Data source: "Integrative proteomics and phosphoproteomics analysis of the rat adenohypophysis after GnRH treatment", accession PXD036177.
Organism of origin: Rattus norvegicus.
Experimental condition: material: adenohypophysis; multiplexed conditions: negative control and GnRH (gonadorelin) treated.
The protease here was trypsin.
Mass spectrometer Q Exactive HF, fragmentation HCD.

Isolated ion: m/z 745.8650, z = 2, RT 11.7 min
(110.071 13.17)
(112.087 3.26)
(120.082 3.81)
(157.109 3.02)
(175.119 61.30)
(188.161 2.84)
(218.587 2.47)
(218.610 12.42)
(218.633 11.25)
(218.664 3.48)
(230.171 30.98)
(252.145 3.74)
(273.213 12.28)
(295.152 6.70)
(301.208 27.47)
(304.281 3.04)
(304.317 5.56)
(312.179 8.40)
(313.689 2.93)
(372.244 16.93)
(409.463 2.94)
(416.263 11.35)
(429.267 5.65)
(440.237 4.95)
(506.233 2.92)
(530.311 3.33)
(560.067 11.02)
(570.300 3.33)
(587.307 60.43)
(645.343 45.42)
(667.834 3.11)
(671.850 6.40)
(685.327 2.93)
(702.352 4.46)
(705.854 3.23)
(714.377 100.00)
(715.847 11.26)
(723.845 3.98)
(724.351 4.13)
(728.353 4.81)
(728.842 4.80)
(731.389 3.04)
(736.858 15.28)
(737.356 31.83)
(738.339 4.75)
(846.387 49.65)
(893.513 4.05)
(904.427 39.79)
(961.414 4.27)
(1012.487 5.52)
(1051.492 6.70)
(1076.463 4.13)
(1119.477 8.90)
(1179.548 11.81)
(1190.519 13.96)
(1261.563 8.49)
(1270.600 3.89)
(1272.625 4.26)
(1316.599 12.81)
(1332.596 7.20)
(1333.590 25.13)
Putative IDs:
- (tmt)-AAGTDGSDFQHR (prob. 99%)
PTMs: a TMT 6/10/11-plex tag on the N-terminus | Chemical formula: C59[13C]4H96N19[15N]O22 | Monoisotopic mass: 1489.7113 Da | Mass error: +2.8 ppm | Share of listed intensity explained: 63% | Bonds covered: 9 of 11 | Source protein: Protein jagunal homolog 1 (Jagn1, Q4KM64) | Measured neutral mass: 1489.715 Da | Residues whose order the peaks leave open: G6-D8
Labelled peaks:
  175.119 y1
  312.179 y2
  440.237 y3
  587.307 y4
  846.387 y7
  961.414 y8
  1119.477 y10
  1190.519 y11
  301.208 b1
  372.244 b2
  429.267 b3
  530.311 b4
  645.343 b5
  904.427 b8
  1051.492 b9
  1179.548 b10
  1316.599 b11
  157.109 y1-18
  295.152 y2-17
  273.213 a1
  736.858 p-18^2+
  737.356 p-17^2+
  110.071 H immonium
  112.087 R-17 immonium
  120.082 F immonium
  230.171 cleaved tag